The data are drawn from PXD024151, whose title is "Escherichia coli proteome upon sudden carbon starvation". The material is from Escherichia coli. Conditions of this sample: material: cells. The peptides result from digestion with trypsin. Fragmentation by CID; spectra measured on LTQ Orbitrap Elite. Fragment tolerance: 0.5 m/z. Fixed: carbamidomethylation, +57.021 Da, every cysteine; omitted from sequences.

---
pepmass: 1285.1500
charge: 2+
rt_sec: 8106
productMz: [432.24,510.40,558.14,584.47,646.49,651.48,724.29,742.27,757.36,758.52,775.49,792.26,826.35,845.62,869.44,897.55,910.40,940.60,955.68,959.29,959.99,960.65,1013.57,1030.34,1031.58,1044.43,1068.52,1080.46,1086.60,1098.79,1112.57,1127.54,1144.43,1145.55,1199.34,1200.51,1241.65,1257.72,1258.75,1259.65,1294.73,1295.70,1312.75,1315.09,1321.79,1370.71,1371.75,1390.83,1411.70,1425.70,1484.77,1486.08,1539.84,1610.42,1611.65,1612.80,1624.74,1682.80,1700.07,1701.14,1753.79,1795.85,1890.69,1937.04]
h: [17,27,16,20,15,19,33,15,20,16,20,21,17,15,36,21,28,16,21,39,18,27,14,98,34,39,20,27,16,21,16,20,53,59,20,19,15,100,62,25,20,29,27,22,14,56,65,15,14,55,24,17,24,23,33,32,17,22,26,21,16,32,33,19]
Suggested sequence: IADELEAQSEIILNANAQDVADAR
P(correct): 0.99
Formula: C107H177N31O42
Monoisotopic mass: 2568.2667 Da
Precursor error: +7.3 ppm
Explained intensity: 50%
Source protein: Gamma-glutamyl phosphate reductase (proA, Q8X7N4)
Protein positions: 31-54
Measured neutral mass: 2568.285 Da
Interpreted peaks: 432.24 -> y4, 646.49 -> y6, 724.29 -> b7-H2O, 742.27 -> b7, 757.36 -> y7-NH3, 845.62 -> y8, 959.29 -> y9, 1013.57 -> y10-NH3, 1030.34 -> y10, 1068.52 -> b10-H2O, 1086.60 -> b10, 1127.54 -> y11-NH3, 1144.43 -> y11, 1199.34 -> b11, 1257.72 -> y12, 1258.75 -> y12 isotope, 1294.73 -> b12-H2O, 1295.70 -> b12-NH3, 1312.75 -> b12, 1370.71 -> y13, 1425.70 -> b13, 1539.84 -> b14, 1612.80 -> y15, 1682.80 -> y16-NH3, 1700.07 -> y16, 1701.14 -> y16 isotope, 1795.85 -> b17